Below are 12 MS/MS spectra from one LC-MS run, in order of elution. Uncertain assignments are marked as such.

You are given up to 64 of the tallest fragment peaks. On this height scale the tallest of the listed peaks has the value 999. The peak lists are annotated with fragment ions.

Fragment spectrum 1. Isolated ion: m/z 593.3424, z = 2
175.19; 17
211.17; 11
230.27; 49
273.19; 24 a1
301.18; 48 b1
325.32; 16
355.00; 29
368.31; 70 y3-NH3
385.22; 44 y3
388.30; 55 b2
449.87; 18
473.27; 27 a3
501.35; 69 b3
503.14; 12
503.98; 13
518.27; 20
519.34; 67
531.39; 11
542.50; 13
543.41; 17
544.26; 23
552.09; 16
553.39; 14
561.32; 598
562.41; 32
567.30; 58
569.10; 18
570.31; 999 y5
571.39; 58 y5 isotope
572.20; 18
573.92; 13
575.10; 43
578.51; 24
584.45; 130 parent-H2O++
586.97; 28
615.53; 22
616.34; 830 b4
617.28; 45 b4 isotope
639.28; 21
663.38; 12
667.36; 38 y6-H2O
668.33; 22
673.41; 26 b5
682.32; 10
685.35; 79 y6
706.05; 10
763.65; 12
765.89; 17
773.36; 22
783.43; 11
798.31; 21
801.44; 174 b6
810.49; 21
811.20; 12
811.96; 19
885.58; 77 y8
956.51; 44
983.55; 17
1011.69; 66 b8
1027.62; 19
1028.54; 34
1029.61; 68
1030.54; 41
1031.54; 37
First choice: [+229.1629]-ASLN[+0.9840]GQPLR [99%]
Modifications: a TMT 6/10/11-plex tag on the N-terminus and deamidation on N4
Monoisotopic mass: 1184.6716 Da

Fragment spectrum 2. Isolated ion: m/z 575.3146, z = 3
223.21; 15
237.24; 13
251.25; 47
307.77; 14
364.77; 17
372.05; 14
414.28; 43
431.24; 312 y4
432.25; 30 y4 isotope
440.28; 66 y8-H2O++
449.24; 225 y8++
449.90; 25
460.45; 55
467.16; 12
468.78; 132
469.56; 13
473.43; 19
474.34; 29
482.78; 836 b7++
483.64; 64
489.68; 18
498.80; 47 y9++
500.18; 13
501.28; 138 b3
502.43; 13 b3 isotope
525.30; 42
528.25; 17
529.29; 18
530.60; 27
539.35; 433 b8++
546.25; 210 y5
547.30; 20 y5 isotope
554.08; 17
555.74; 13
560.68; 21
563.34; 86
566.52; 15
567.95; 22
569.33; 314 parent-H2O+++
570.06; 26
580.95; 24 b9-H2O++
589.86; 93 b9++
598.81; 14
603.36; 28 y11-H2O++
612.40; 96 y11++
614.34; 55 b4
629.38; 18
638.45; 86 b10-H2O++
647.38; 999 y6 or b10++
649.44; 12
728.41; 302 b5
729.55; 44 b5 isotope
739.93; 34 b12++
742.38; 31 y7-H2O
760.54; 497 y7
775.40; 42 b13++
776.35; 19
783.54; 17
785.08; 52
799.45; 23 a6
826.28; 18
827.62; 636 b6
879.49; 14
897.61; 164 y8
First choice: [+229.1629]-AAELNVHLTN[+0.9840]GQAR [85%] / [+229.1629]-AAELNVHLTNGQ[+0.9840]AR [10%]
Modifications: a TMT 6/10/11-plex tag on the N-terminus and deamidation on N10
Monoisotopic mass: 1722.9216 Da

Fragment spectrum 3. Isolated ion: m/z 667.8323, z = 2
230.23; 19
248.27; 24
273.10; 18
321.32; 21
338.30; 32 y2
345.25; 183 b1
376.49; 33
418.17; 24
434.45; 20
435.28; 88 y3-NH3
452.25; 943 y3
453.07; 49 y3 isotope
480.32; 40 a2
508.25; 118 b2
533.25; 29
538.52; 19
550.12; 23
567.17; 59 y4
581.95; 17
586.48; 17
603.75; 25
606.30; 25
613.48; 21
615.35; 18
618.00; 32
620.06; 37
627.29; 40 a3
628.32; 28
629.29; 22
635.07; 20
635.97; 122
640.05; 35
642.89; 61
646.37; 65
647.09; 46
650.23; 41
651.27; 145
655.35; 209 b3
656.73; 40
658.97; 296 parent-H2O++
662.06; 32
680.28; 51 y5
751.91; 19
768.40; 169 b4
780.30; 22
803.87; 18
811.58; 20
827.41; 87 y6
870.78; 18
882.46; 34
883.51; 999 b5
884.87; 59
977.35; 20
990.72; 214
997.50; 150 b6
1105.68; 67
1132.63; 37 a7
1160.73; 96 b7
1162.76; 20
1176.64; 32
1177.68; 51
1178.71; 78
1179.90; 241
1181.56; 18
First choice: [+229.1629]-DYFIN[+0.9840]NYR [98%]
Modifications: a TMT 6/10/11-plex tag on the N-terminus and deamidation on N5
Monoisotopic mass: 1333.6506 Da

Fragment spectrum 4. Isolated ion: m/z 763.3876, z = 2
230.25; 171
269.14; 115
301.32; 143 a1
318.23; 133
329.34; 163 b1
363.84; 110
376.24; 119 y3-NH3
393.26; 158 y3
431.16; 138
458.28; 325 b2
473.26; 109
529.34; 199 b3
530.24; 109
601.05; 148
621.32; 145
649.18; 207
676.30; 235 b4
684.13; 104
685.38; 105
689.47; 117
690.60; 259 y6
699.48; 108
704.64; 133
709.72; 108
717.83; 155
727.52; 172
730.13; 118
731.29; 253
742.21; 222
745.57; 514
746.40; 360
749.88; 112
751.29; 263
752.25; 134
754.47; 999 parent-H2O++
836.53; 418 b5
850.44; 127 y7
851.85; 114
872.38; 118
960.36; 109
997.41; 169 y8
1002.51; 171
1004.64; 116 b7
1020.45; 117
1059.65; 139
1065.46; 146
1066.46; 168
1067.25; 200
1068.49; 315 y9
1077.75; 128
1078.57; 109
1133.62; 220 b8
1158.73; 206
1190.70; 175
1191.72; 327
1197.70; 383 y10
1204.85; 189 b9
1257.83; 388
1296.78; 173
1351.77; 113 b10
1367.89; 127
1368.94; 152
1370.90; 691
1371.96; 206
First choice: [+229.1629]-VEAFC[+57.0215]PAEAFR [99%]
Modifications: a TMT 6/10/11-plex tag on the N-terminus and carbamidomethylation on C5
Monoisotopic mass: 1524.7598 Da

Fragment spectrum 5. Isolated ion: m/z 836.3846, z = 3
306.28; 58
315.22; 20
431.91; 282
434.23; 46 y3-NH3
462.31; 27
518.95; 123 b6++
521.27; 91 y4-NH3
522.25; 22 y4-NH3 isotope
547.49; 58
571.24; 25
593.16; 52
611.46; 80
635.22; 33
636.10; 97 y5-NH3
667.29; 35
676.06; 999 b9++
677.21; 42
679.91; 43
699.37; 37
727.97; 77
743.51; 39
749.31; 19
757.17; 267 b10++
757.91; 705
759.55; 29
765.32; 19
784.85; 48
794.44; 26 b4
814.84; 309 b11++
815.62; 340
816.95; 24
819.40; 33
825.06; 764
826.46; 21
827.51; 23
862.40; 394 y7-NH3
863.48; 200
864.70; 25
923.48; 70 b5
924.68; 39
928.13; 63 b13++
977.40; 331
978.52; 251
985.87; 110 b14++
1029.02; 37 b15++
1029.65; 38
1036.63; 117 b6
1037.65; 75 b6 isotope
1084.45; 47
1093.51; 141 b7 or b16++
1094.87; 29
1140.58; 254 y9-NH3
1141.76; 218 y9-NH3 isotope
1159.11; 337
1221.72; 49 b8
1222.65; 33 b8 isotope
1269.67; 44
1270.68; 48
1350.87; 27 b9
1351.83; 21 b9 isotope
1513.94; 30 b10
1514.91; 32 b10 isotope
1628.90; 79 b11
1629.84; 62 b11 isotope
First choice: [+229.1629]-YC[+57.0215]IQELGQEYDPEDSQ[+0.9840]M[+15.9949]R [70%] / [+229.1629]-YC[+57.0215]IQELGQEYDPEDSQM[+15.9949]R picked at isotope +1 [15%] / none of these [15%]

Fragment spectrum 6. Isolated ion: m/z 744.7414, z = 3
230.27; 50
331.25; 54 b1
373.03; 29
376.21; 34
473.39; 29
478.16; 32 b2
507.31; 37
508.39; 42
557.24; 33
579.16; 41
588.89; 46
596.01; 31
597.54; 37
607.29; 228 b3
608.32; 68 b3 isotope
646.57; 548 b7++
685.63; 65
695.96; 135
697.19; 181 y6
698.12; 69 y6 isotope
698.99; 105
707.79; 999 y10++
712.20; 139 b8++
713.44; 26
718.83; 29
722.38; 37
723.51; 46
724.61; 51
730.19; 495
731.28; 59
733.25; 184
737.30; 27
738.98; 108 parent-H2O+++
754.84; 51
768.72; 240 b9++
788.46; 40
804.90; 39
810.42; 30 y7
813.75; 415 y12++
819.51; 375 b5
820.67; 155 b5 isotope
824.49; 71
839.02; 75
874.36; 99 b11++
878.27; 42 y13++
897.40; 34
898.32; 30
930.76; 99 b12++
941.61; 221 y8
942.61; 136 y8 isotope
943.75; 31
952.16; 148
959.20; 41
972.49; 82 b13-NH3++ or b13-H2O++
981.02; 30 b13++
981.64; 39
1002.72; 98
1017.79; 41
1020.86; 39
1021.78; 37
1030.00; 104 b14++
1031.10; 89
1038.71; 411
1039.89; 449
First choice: [+229.1629]-TFQ[+0.9840]PDK[+229.1629]DMLPNLTPR [98%]
Modifications: a TMT 6/10/11-plex tag on the N-terminus, deamidation on Q3 and a TMT 6/10/11-plex tag on K6
Monoisotopic mass: 2231.2026 Da

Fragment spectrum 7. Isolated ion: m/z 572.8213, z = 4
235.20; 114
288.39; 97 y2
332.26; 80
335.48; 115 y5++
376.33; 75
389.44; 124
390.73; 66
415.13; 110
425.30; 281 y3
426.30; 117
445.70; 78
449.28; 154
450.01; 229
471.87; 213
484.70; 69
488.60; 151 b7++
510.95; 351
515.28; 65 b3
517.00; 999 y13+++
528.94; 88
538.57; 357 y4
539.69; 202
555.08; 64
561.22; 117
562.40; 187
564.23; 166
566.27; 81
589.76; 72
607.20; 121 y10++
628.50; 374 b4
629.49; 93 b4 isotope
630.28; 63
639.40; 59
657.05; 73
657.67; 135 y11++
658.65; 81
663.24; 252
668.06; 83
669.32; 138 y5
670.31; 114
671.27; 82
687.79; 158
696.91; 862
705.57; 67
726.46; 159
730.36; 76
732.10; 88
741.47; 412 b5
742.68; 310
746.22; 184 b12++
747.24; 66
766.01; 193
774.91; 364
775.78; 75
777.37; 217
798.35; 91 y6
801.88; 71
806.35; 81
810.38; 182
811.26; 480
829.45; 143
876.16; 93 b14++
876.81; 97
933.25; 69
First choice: [+229.1629]-N[+0.9840]GLLLPHTVTDVEMLHLR [98%]
Modifications: a TMT 6/10/11-plex tag on the N-terminus and deamidation on N1
Monoisotopic mass: 2287.2561 Da

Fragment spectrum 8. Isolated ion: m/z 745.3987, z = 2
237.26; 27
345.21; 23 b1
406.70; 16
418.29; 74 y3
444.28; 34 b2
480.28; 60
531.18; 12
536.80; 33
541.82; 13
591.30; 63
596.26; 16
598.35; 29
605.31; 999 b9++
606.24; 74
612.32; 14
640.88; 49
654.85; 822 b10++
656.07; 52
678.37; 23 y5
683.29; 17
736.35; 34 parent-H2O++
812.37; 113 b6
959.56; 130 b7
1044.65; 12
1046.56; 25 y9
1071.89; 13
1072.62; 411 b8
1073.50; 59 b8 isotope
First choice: [+229.1629]-DVPAAEFIHVY [99%]
Modifications: a TMT 6/10/11-plex tag on the N-terminus
Monoisotopic mass: 1488.7816 Da

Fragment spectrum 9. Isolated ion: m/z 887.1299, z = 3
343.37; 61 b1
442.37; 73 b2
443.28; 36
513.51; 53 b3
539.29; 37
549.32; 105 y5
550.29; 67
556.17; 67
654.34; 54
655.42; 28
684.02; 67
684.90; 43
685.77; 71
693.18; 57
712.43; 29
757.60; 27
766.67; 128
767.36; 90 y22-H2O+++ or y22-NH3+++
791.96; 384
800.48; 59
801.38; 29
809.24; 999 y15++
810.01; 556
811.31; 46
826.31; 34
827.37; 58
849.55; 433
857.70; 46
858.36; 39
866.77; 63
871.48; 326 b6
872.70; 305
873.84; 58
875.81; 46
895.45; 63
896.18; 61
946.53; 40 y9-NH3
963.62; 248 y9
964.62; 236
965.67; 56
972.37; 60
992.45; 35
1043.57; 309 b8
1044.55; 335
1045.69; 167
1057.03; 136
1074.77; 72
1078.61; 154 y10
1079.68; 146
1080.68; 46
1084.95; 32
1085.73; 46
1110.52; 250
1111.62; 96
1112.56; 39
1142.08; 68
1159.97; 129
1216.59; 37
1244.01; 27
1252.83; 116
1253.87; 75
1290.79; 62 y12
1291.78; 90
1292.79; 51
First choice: [+229.1629]-LVAGWDGN[+0.9840]GLRPDDATLEGIFGR [90%]
Modifications: a TMT 6/10/11-plex tag on the N-terminus and deamidation on N8
Monoisotopic mass: 2658.3605 Da

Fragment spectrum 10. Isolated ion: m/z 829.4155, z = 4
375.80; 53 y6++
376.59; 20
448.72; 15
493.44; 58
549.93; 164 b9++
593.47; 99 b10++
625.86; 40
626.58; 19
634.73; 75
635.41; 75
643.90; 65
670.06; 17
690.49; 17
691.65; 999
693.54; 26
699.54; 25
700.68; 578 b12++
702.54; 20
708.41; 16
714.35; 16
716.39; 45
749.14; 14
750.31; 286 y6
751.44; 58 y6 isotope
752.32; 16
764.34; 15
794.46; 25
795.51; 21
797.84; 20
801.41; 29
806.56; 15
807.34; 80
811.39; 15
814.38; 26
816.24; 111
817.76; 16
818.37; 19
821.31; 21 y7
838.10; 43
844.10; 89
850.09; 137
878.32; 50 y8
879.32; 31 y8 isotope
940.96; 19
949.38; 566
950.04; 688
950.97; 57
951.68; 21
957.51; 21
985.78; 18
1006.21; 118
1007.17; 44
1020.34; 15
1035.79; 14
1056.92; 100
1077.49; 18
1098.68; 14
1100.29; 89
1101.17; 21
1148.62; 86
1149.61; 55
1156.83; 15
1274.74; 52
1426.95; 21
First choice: [+229.1629]-VISNLTGAISTLPSTPETFM[+15.9949]EGAPC[+57.0215]C[+57.0215]SAR picked at isotope +2 [90%]
Modifications: a TMT 6/10/11-plex tag on the N-terminus, oxidation on M20, carbamidomethylation on C25 and carbamidomethylation on C26
Monoisotopic mass: 3311.6039 Da

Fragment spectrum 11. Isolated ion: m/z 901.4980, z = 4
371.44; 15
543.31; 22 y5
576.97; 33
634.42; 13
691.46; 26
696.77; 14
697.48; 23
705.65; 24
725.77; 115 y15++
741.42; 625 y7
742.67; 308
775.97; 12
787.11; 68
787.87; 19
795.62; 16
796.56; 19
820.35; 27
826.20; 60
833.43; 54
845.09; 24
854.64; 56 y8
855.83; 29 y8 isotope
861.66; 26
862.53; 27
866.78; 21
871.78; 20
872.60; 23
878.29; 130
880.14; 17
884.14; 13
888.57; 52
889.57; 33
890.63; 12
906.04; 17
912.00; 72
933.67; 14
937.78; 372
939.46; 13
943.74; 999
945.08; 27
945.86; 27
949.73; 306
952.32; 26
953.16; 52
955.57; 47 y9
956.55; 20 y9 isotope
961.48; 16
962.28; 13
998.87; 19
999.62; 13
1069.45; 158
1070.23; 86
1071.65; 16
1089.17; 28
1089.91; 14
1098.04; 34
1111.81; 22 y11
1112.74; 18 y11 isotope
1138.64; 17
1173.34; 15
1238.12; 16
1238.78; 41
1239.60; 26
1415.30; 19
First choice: [+229.1629]-IVIDPVSQASSTYM[+15.9949]SLNTGPAIGVTIPTPSALR picked at isotope +1 [85%] / none of these [15%]
Modifications: a TMT 6/10/11-plex tag on the N-terminus and oxidation on M14
Monoisotopic mass: 3600.9276 Da

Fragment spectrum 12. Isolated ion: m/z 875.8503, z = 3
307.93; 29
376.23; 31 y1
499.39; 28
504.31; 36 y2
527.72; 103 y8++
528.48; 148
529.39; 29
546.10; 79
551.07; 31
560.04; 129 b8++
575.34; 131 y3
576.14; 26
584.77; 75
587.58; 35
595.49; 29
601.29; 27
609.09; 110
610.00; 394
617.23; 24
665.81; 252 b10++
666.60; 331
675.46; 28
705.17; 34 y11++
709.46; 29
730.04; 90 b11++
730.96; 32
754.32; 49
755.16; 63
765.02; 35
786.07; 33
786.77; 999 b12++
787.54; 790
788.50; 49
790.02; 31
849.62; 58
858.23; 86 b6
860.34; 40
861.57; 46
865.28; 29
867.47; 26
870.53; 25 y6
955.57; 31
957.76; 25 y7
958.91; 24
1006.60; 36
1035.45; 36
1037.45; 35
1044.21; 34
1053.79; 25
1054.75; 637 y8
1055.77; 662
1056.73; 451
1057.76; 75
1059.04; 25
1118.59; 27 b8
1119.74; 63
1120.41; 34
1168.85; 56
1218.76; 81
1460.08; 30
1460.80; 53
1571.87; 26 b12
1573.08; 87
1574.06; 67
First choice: [+229.1629]-ADSLLEM[+15.9949]IVLQLPSPVVAQK[+229.1629] [90%]
Modifications: a TMT 6/10/11-plex tag on the N-terminus, oxidation on M7 and a TMT 6/10/11-plex tag on K20
Monoisotopic mass: 2624.5229 Da

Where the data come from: The sample analysed here came from Paratrimastix pyriformis. The digesting enzyme was trypsin. MS instrument: Orbitrap Fusion | fragmentation: CID. Expect fragment mass errors of up to 0.5 m/z.